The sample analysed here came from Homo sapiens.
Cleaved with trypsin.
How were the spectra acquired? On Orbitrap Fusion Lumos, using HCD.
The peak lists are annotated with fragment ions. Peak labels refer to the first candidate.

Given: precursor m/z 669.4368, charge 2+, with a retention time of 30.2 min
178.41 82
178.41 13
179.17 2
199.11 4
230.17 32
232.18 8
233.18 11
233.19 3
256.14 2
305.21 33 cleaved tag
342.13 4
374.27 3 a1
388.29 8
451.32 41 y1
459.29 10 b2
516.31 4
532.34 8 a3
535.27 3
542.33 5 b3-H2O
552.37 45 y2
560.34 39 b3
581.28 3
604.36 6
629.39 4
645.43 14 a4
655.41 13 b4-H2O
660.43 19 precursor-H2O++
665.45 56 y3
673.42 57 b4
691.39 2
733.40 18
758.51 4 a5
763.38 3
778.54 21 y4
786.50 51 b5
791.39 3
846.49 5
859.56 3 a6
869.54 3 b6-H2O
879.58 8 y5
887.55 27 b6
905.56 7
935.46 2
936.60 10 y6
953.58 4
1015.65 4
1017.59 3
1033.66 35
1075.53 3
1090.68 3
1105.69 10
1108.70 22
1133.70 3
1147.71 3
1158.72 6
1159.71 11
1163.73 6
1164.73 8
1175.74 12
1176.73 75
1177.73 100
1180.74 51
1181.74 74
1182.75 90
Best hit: [+304.2071]-PGTILTK[+304.2071]
Conf.: firm, 99%
Could also be: none in contention
PTMs: a TMTpro tag on the N-terminus and a TMTpro tag on K7
Elemental formula: C49[13C]14H110N10[15N]4O16
Precursor error: +1.1 ppm
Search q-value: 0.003
Species: Homo sapiens
Residues whose order the peaks leave open: none